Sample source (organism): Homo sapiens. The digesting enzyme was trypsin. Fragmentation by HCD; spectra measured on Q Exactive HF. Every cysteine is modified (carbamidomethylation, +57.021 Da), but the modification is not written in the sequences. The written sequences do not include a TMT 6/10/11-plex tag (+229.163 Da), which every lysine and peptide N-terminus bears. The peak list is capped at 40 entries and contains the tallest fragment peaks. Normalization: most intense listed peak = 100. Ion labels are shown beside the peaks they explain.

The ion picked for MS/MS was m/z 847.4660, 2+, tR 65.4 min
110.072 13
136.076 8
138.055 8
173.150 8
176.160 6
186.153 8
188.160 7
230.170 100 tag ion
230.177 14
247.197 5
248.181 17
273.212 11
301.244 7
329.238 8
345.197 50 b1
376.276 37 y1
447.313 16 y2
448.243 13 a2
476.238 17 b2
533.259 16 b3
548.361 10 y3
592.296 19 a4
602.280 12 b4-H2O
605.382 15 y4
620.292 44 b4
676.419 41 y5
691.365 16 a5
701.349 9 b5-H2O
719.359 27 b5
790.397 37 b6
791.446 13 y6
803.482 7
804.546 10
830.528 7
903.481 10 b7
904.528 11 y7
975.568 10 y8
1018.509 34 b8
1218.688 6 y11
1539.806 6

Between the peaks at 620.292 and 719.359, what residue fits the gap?
The gap comes to 99.067. The residue that fits is valine (V), residue mass 99.068.

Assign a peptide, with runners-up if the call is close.
DMGSVALDAGTAK (very high)